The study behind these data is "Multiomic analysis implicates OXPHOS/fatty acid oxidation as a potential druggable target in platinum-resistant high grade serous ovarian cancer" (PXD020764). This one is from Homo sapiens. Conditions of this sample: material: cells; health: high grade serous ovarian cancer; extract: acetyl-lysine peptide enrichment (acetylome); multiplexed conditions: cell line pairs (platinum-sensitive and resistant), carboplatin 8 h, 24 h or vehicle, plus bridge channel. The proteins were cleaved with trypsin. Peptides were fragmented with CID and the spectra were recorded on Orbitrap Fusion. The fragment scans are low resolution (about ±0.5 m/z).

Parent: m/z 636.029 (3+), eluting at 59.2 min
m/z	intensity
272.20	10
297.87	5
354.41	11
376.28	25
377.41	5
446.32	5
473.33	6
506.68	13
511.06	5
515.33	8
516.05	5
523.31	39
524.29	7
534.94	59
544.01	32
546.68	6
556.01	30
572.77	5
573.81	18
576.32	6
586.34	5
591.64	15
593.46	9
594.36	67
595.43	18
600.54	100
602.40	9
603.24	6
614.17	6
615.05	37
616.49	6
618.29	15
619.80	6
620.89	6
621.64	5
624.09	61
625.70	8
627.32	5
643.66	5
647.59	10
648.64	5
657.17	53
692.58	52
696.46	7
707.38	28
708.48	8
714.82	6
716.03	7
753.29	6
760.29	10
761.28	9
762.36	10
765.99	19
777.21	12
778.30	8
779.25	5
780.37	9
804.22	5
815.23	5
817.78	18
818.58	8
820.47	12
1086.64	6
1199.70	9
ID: [TMT6plex]-TDPASNTK[Acetyl]LIAM[Oxidation]K[TMT6plex] (secure)
Calculated mass: 1905.0647 Da
Bonds covered: 7 of 12
From protein: Nuclear receptor coactivator 2 (NCOA2, Q15596)
Taxon: Homo sapiens
Observed mass: 1905.065 Da
Peak labels:
  272.20 b3²⁺
  297.87 y3²⁺
  354.41 y4²⁺
  376.28 y1
  377.41 y1 iso1
  446.32 b2
  515.33 a3
  523.31 y2
  524.29 y2 iso1
  534.94 b8-H2O²⁺
  544.01 b8²⁺
  576.32 y3-H2O
  586.34 a4
  594.36 y3
  595.43 y3 iso1
  600.54 b9²⁺
  657.17 b10²⁺
  692.58 b11²⁺
  707.38 y4
  708.48 y4 iso1
  765.99 b12²⁺
  820.47 y5
  1086.64 b8
  1199.70 b9